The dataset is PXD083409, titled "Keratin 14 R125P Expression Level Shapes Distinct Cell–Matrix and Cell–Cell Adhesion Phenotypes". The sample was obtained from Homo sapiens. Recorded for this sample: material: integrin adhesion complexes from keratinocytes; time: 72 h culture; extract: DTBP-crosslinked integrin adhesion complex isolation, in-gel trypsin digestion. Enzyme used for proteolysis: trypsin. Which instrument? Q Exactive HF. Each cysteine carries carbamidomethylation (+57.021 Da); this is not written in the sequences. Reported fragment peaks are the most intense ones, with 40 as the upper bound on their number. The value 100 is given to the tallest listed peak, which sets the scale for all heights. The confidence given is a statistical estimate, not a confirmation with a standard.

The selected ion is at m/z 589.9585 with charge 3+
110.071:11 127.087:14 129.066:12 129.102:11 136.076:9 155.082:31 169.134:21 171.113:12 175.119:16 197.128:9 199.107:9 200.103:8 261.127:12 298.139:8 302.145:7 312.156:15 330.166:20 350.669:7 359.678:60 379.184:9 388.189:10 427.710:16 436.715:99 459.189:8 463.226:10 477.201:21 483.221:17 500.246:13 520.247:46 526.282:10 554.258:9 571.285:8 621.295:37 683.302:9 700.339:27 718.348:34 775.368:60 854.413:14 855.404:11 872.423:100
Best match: GAASNVAEPVPGPTGGSSGR - near certain, 99%
Modifications: none; Formula: C72H118N24O28; Monoisotopic mass: 1766.8547 Da; Error: -0.6 ppm; Share of listed intensity explained: 83%; Protein's organism: Homo sapiens; Observed mass: 1766.854 Da; Order taken from the database: G1-A2, S4-V6, E8-V10, G16-G19
Fragment matches:
175.119: y1
463.226: y5
520.247: y6
621.295: y7
718.348: y8
359.678: y8++
775.368: y9
388.189: y9++
872.423: y10
436.715: y10++
129.066: b2
200.103: b3
500.246: b6
571.285: b7
302.145: y3-NH3
350.669: y8-H2O++
379.184: y9-H2O++
854.413: y10-H2O
855.404: y10-NH3
427.710: y10-H2O++
483.221: b6-NH3
554.258: b7-NH3
683.302: b8-NH3
127.087: int PG-CO
155.082: int PG
169.134: int PV-CO
171.113: int VA
197.128: int PV
199.107: int PT
298.139: int AEP